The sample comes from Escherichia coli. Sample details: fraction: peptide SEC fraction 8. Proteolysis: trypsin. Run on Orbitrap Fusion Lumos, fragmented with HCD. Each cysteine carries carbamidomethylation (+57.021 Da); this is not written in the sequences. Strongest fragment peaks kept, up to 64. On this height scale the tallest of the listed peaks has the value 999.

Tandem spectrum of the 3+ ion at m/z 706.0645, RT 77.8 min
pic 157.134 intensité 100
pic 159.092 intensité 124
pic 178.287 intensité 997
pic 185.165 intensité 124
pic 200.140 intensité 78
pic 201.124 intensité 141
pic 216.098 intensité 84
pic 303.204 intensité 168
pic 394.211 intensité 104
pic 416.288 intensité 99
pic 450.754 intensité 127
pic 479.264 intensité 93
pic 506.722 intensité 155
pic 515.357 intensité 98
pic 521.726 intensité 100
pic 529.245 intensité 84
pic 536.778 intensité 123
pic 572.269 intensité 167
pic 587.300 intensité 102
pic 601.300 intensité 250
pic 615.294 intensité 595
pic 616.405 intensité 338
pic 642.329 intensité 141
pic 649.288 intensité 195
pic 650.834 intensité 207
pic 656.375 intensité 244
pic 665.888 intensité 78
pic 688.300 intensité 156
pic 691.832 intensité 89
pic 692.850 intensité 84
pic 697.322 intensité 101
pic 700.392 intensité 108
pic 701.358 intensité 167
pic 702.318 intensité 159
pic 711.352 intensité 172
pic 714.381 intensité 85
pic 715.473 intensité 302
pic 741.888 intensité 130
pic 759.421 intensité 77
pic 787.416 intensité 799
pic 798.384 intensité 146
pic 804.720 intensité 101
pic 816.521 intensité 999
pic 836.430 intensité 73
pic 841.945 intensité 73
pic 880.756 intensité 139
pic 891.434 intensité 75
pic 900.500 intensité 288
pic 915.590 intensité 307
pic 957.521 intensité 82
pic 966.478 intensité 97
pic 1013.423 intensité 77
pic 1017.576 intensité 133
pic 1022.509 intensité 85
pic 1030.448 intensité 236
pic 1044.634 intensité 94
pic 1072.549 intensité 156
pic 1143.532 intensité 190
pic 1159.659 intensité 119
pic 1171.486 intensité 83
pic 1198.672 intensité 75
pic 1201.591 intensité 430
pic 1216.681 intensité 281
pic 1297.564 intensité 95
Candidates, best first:
  RVGETLMIGDEVTVTVLGVK | 99%
Modified residues: none
Elemental formula: C92H162N24O30S
Calculated mass: 2115.1609 Da
Cleavages seen: 12 of 19
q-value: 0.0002
Protein's organism: Escherichia coli
Stretches of unproven order: R1-L6, G18-K20
Assigned peaks:
pic 157.134 intensité 100 = n/a
pic 159.092 intensité 124 = n/a
pic 178.287 intensité 997 = n/a
pic 185.165 intensité 124 = n/a
pic 200.140 intensité 78 = n/a
pic 201.124 intensité 141 = internal-VT
pic 216.098 intensité 84 = n/a
pic 303.204 intensité 168 = y3
pic 394.211 intensité 104 = b7^2
pic 416.288 intensité 99 = y4
pic 450.754 intensité 127 = b8^2
pic 479.264 intensité 93 = b9^2
pic 506.722 intensité 155 = n/a
pic 515.357 intensité 98 = y5
pic 521.726 intensité 100 = n/a
pic 529.245 intensité 84 = n/a
pic 536.778 intensité 123 = b10^2
pic 572.269 intensité 167 = n/a
pic 587.300 intensité 102 = n/a
pic 601.300 intensité 250 = b11^2
pic 615.294 intensité 595 = n/a
pic 616.405 intensité 338 = y6
pic 642.329 intensité 141 = n/a
pic 649.288 intensité 195 = n/a
pic 650.834 intensité 207 = b12^2
pic 656.375 intensité 244 = b6
pic 665.888 intensité 78 = n/a
pic 688.300 intensité 156 = n/a
pic 691.832 intensité 89 = n/a
pic 692.850 intensité 84 = b13-NH3^2
pic 697.322 intensité 101 = n/a
pic 700.392 intensité 108 = precursor-NH3^3
pic 701.358 intensité 167 = b13^2
pic 702.318 intensité 159 = n/a
pic 711.352 intensité 172 = n/a
pic 714.381 intensité 85 = n/a
pic 715.473 intensité 302 = y7
pic 741.888 intensité 130 = b14-H2O^2
pic 759.421 intensité 77 = a7
pic 787.416 intensité 799 = b7
pic 798.384 intensité 146 = n/a
pic 804.720 intensité 101 = n/a
pic 816.521 intensité 999 = y8
pic 836.430 intensité 73 = n/a
pic 841.945 intensité 73 = b16-H2O^2
pic 880.756 intensité 139 = n/a
pic 891.434 intensité 75 = n/a
pic 900.500 intensité 288 = b8
pic 915.590 intensité 307 = y9
pic 957.521 intensité 82 = b9
pic 966.478 intensité 97 = n/a
pic 1013.423 intensité 77 = n/a
pic 1017.576 intensité 133 = n/a
pic 1022.509 intensité 85 = n/a
pic 1030.448 intensité 236 = n/a
pic 1044.634 intensité 94 = y10
pic 1072.549 intensité 156 = b10
pic 1143.532 intensité 190 = n/a
pic 1159.659 intensité 119 = y11
pic 1171.486 intensité 83 = n/a
pic 1198.672 intensité 75 = y12-H2O
pic 1201.591 intensité 430 = b11
pic 1216.681 intensité 281 = y12
pic 1297.564 intensité 95 = n/a